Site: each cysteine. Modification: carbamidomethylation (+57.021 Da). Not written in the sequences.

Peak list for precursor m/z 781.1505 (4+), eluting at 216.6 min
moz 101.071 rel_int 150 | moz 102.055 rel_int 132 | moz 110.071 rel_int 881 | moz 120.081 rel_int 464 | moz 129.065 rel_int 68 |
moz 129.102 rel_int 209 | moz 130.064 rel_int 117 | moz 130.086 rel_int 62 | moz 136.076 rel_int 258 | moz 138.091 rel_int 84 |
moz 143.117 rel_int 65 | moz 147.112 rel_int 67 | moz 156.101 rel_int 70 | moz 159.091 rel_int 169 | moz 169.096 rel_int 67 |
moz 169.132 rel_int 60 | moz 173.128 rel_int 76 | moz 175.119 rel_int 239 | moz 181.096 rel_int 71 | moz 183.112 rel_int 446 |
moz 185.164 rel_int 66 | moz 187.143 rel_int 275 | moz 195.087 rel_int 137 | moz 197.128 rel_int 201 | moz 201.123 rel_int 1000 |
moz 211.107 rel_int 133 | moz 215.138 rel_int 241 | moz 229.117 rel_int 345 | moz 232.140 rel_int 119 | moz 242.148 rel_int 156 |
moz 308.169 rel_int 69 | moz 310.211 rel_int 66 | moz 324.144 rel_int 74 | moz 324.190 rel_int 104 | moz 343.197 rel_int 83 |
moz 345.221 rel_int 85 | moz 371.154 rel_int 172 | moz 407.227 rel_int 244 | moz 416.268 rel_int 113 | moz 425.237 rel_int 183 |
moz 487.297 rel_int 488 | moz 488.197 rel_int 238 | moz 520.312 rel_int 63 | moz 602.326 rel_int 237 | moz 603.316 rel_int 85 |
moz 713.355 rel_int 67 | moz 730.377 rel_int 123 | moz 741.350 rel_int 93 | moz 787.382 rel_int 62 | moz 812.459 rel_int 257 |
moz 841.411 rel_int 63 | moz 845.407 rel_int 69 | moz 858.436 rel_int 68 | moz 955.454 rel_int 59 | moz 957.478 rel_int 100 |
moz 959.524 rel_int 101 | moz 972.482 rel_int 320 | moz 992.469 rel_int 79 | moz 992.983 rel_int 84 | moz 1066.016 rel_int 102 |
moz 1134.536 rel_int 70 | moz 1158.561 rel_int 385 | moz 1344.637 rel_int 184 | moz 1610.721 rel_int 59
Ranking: {"EVLTLQLGHFAGFVGAHWWNQQDAALGR": "99%"}
Modified residues: none; Elemental formula: C144H209N41O38; Calculated monoisotopic mass: 3120.5682 Da; Backbone bonds with an ion: 16 of 27; From protein: Protein misato homolog 1 (MSTO1, Q9BUK6); Taxon: Homo sapiens; Precursor neutral mass: 3120.573 Da
Peak identities: imm Q 101.07 | a1 102.06 | imm H 110.07 | imm F 120.08 | internal-AG 129.07 | imm W 159.09 | y1 175.12 | internal-LT-CO 187.14 | internal-GH 195.09 | internal-LT-H2O 197.13 | a2 201.12 | b2-H2O 211.11 | internal-LT 215.14 | b2 229.12 | y2 232.14 | internal-LQ 242.15 | internal-LGH 308.17 | internal-HW 324.14 | b3-H2O 324.19 | internal-TLQ 343.20 | y3 345.22 | y4 416.27 | b4-H2O 425.24 | y5 487.30 | y6 602.33 | y7-NH3 713.36 | y7 730.38 | y12 2+ 741.35 | y8-NH3 841.41 | y8 858.44 | y9-NH3 955.45 | y9 972.48 | y18 2+ 992.47 | y19 2+ 1066.02 | y20 2+ 1134.54 | y10 1158.56 | y11 1344.64

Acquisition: The origin of the sample is Homo sapiens. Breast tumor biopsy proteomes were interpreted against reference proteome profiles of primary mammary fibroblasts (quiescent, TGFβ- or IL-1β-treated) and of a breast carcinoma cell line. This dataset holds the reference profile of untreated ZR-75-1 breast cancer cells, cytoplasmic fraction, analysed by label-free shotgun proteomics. Digestion was done with trypsin. Fragmentation | HCD.